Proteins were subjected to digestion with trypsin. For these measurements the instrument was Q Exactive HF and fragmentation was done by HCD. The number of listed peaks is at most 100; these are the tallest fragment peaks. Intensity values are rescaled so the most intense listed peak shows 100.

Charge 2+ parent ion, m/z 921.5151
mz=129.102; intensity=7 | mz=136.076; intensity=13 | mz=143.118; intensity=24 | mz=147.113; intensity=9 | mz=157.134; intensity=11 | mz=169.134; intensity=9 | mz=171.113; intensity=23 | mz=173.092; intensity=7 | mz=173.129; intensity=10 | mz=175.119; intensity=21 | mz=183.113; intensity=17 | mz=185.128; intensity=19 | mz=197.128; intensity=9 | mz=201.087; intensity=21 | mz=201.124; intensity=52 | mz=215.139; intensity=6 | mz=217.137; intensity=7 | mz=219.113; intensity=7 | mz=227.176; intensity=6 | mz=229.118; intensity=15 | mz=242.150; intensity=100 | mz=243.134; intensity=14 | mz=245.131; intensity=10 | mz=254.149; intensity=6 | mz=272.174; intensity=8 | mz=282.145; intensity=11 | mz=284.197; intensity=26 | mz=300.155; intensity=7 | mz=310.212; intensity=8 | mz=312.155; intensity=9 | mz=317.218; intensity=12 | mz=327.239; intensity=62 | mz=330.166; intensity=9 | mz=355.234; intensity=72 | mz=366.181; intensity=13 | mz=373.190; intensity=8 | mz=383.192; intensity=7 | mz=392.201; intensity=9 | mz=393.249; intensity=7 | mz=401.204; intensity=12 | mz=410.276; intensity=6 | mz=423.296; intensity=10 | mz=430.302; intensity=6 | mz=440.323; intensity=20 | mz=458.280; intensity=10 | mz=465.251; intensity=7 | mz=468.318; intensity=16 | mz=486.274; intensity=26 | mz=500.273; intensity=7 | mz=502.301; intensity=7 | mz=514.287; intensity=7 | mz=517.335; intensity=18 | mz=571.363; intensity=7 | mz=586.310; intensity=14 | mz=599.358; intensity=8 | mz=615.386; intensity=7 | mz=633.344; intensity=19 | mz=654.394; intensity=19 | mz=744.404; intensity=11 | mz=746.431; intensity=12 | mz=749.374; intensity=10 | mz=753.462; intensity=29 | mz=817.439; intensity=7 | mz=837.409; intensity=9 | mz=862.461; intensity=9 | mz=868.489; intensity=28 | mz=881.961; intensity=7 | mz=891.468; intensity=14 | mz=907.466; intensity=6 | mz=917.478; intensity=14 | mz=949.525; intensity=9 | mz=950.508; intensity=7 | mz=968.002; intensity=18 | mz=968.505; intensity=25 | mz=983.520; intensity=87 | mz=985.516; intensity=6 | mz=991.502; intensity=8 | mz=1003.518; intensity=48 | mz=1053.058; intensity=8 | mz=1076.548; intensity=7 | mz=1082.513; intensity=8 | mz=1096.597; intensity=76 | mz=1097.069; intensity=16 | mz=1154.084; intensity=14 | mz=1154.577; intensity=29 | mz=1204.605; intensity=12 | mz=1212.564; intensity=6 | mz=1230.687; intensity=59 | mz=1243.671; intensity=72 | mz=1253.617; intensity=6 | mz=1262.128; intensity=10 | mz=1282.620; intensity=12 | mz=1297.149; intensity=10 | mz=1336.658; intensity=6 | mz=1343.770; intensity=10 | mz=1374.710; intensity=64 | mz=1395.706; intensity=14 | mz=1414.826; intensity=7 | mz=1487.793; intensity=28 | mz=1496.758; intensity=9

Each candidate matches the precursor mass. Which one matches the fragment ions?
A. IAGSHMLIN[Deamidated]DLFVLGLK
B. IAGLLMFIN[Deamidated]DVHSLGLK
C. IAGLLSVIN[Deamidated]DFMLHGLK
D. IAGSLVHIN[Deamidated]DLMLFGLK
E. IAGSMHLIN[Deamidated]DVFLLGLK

IAGLLMFIN[Deamidated]DVHSLGLK (B). Matched b and y ions per candidate: 5 for A, 19 for B, 9 for C, 5 for D and 5 for E.

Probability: 0.99
Labelled peaks:
ion	m/z
y1-H2O	129.10
internal-GL-CO	143.12
y1	147.11
a2	157.13
internal-GL	171.11
internal-SL-CO	173.13
internal-SL-H2O	183.11
b2	185.13
internal-SL	201.12
internal-LM-CO	217.14
internal-LL	227.18
internal-IN[Deamidated]	229.12
b3	242.15
internal-LM	245.13
internal-GLL	284.20
y3	317.22
a4	327.24
b4	355.23
internal-LMF	392.20
y4	430.30
a5	440.32
b5	468.32
y5	517.34
a6	571.36
b6	599.36
y6	654.39
y13^2	744.40
b7	746.43
y7	753.46
y8	868.49
y9	983.52
y10	1096.60
y11	1243.67
y12	1374.71
b13-NH3	1395.71
y13	1487.79